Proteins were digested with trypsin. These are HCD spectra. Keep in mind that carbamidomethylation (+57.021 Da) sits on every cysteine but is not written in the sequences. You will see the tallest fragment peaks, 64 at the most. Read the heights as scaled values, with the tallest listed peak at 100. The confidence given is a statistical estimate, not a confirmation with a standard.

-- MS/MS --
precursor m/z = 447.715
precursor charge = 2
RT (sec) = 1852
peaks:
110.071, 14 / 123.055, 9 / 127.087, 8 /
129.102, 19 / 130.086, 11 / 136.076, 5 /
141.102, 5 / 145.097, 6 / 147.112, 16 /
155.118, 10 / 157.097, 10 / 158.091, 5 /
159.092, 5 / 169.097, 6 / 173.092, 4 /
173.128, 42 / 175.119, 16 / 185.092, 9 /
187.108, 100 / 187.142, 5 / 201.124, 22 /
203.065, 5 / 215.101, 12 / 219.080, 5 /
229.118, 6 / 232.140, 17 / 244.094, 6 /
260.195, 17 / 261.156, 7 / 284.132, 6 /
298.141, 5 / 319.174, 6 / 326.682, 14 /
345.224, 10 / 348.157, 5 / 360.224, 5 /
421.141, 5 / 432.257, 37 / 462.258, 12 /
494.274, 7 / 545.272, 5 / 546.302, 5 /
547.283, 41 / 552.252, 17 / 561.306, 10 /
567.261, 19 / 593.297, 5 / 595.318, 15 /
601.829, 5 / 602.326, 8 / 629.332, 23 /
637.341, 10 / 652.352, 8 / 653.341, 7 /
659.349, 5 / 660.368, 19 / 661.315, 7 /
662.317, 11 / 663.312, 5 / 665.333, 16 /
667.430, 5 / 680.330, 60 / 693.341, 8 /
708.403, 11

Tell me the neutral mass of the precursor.
893.415 Da, obtained as 2 × (m/z − 1.00728).

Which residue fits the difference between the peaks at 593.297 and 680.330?
It works out to 87.033, which fits serine (S) (residue mass 87.032).

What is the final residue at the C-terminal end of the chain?
Lysine (K).

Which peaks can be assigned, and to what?
129.102 (y_1-H2O), 130.086 (y_1-NH3), 147.112 (y_1), 187.108 (a_2), 215.101 (b_2), 260.195 (y_2), 421.141 (int(SMSD)), 462.258 (y_4), 593.297 (y_5), 662.317 (y_6-H2O), 663.312 (y_6-NH3), 680.330 (y_6)

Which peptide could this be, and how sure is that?
DVSMSDLK [near certain]

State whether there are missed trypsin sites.
Count: 0.

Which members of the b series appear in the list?
b2.

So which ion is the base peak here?
The peak at m/z 187.108 is assigned to a_2, which represents the first 2 residues (DV), charge 1+, minus CO.